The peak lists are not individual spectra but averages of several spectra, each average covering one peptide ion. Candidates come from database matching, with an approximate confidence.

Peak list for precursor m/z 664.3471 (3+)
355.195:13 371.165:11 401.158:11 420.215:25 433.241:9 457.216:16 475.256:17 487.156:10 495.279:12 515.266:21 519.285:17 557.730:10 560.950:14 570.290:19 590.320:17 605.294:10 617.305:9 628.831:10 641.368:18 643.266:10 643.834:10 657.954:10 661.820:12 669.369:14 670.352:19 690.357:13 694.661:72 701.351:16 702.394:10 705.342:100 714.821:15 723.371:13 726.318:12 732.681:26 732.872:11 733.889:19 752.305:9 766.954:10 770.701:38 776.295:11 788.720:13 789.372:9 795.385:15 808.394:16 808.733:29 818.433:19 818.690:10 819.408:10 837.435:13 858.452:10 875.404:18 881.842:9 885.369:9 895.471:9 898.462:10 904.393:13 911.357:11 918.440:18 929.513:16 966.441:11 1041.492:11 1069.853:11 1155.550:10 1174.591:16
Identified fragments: y4 = 420.215, y5 +V = 519.285, y6 +A = 590.320, y7 +D = 705.342, y8 +I = 818.433, y12^2 = 661.820, b4 = 457.216, b5 +I = 570.290, b6 +V = 669.369, b8 +FI = 929.513, b11^2 +DEI = 643.834, b12^2 +D = 701.351, b10-18 = 1155.550, a6 = 641.368, int(PC(+57.02)I) = 371.165, int(VFID) = 475.256, int(PC(+57.02)IVF) = 617.305
Potential peptides:
  KAPC(+57.02)IVFIDEIDAVGSTR (confidence 0.99)
Chemical formula: C87H143N23O28S | Order taken from the database: K1-C4, F7-I8, D9-E10, G15-R18

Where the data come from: Sample from Zea mays. Fragmentation was carried out by CID.